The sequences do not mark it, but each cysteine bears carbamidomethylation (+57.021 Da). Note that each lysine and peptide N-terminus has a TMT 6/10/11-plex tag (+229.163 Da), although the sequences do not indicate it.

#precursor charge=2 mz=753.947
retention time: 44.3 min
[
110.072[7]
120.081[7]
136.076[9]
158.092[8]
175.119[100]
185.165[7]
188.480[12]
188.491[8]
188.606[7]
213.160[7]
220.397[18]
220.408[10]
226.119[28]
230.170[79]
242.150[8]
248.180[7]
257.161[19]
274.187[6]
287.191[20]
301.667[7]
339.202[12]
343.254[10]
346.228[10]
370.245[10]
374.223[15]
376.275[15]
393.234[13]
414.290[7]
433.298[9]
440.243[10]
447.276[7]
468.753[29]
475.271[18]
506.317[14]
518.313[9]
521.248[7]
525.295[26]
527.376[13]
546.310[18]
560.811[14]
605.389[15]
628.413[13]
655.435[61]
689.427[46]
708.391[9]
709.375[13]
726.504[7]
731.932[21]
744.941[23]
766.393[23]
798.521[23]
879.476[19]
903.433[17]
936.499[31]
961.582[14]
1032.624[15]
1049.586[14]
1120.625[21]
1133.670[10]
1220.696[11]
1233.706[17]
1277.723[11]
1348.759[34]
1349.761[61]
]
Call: GSTAYGIGLALVR (99%)
PTMs: only the fixed ones; Share of listed intensity explained: 51%; Cleavages seen: 12 of 12; Protein: L-lactate dehydrogenase (ldh, A0ABX6NJK7); Observed mass: 1505.879 Da; Residues the ladder does not order: none
Fragment assignments:
175.119 → y1
230.170 → tag ion
936.499 → b8
766.393 → b6
798.521 → y8
744.941 → precursor-H2O 2+
1120.625 → b10
287.191 → b1
257.161 → y2-NH3
879.476 → b7
475.271 → b3
546.310 → b4
1233.706 → b11
374.223 → b2
1032.624 → y10
1049.586 → b9
961.582 → y9
709.375 → b5
628.413 → y6
1220.696 → y12
346.228 → a2
370.245 → y3-NH3
1133.670 → y11
136.076 → immonium Y
518.313 → a4
242.150 → internal-GLA
158.092 → y1-NH3
447.276 → a3
213.160 → internal-LV
185.165 → internal-LV-CO
274.187 → y2

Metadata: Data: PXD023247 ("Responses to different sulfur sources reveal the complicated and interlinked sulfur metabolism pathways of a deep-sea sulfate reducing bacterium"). Derived from Oceanidesulfovibrio marinus. Sample conditions: run type: fraction series; strain: CS1; material: cells. Proteins were subjected to digestion with trypsin. The spectra come from Q Exactive Plus, and fragmentation was by HCD.